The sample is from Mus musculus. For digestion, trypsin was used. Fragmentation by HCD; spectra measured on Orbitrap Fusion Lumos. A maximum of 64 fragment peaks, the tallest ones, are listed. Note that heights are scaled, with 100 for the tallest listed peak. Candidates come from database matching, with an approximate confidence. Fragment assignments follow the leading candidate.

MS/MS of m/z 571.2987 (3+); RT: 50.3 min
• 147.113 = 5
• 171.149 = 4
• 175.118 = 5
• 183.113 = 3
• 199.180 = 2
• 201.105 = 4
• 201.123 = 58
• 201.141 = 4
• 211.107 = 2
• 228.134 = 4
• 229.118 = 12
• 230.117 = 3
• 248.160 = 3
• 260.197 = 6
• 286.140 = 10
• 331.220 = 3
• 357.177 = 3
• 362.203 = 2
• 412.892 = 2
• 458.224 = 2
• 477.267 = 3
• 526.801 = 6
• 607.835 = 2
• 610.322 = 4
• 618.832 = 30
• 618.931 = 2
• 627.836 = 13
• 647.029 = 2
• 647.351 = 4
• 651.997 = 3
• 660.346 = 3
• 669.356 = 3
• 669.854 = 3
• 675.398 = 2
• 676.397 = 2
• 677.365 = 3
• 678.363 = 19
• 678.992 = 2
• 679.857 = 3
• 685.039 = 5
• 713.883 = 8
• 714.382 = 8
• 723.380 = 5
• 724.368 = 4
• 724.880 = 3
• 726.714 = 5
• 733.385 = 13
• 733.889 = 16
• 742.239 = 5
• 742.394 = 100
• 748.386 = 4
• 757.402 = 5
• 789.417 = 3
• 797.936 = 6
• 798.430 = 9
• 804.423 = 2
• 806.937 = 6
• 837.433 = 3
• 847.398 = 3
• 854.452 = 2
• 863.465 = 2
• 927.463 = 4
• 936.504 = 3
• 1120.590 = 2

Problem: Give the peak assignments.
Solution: y1 at 175.12, a2 at 201.12, b2-H2O at 211.11, b2 at 229.12, b3 at 286.14, y2 at 331.22, b4 at 357.18, b5 at 458.22, y8^2 at 477.27, y9^2 at 526.80, y10-H2O^2 at 618.83, y10^2 at 627.84, y11-H2O^2 at 669.36, y11-NH3^2 at 669.85, y11^2 at 678.36, y12^2 at 713.88, y12^2 iso1 at 714.38, y13-H2O^2 at 733.39, y13-H2O^2 iso1 at 733.89, y13^2 at 742.39, y7-NH3 at 837.43, y7 at 854.45, y8-NH3 at 936.50

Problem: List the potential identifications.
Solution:
- DLGATW[Oxidation]VVLGHSERR (prob. 0.90)

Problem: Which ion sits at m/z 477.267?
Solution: mz=477.267; ion=y8^2; description=the last 8 residues (VLGHSERR), charge 2+